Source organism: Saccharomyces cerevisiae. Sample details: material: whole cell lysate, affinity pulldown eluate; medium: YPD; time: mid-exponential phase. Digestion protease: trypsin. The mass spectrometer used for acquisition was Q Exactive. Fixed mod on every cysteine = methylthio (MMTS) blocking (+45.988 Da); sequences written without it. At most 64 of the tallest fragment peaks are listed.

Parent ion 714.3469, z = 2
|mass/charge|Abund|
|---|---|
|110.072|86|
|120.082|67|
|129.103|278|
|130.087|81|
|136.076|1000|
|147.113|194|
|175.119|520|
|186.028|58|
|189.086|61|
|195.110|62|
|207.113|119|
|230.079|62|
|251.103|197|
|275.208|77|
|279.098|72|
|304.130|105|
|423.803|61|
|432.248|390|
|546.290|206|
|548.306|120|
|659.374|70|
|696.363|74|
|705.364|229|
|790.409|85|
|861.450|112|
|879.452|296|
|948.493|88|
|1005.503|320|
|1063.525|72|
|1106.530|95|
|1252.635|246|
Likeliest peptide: ASYTGSAMINPTSK
Probability correct: 0.99
Could also be: nothing close
Monoisotopic mass: 1426.6762 Da
Matched intensity: 58%
Cleavages seen: 8 of 13
Species: Saccharomyces cerevisiae
Observed mass: 1426.679 Da
Stretches of unproven order: A1-T4, P11-S13
Assignments: 136.076: imm Y; 432.248: y4; 1005.503: y10; 129.103: y1-H2O; 546.290: y5; 251.103: SY internal; 147.113: y1; 861.450: y8; 304.130: b3-H2O; 948.493: y9; 790.409: y7; 130.087: y1-NH3; 659.374: y6; 189.086: TS internal